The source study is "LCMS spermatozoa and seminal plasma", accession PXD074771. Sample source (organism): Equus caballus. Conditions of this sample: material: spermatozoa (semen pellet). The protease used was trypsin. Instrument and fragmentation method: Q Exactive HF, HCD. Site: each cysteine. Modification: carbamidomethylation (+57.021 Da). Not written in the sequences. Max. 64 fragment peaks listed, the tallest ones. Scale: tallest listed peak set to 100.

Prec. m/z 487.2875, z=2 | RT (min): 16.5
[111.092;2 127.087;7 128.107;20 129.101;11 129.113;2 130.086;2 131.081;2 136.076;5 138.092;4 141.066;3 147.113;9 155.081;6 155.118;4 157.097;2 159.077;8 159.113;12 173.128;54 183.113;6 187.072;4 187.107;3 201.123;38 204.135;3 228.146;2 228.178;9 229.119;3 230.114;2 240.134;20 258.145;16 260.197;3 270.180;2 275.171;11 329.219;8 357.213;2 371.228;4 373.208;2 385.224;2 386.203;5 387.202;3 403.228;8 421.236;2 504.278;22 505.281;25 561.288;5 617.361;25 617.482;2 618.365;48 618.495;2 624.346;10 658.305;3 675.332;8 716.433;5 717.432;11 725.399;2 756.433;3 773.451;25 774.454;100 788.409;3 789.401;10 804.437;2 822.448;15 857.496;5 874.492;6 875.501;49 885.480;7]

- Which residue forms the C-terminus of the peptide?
  Lysine, K.

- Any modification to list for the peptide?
  The answer is no.

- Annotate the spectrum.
  147.113 y1 | 275.171 y3 | 403.228 y4 | 504.278 y5 | 617.361 y6 | 716.433 y7 | 773.451 y8 | 874.492 y9 | 201.123 b2 | 258.145 b3 | 357.213 b4 | 129.101 y1-H2O | 130.086 y1-NH3 | 386.203 y4-NH3 | 183.113 b2-H2O | 240.134 b3-H2O | 173.128 a2 | 329.219 a4 | 270.180 int GVI | 371.228 int TGVI

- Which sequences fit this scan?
  - VTGVITQGAK, 99%

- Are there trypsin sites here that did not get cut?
  Zero.

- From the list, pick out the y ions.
  y1, y3, y4, y5, y6, y7, y8 and y9.

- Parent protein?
  EGF-like repeat and discoidin I-like domain-containing protein 3 (EDIL3, F6VKK6), residues 227 to 236.